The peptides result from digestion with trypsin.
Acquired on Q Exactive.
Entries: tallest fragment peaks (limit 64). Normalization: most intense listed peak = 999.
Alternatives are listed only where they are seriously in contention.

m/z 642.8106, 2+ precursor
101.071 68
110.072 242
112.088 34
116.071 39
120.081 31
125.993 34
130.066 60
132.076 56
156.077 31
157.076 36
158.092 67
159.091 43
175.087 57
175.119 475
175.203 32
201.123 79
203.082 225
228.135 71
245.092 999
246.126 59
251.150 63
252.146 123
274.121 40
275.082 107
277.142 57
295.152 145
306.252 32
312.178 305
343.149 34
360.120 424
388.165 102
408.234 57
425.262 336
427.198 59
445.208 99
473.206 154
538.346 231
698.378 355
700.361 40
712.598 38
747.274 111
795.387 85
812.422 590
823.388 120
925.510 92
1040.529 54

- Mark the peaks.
  175.119 y1 | 312.178 y2 | 425.262 y3 | 538.346 y4 | 698.378 y5 | 747.274 b6 | 158.092 y1-NH3 | 295.152 y2-NH3 | 408.234 y3-NH3 | 110.072 imm(H) | 112.088 imm(R-NH3)

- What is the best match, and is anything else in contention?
  DPTC[+57.0215]LC[+57.0215]LLHR
Certainty: 0.98

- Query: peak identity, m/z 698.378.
  Assignment for m/z 698.378: y5, i.e. the last 5 residues (CLLHR), charge 1+.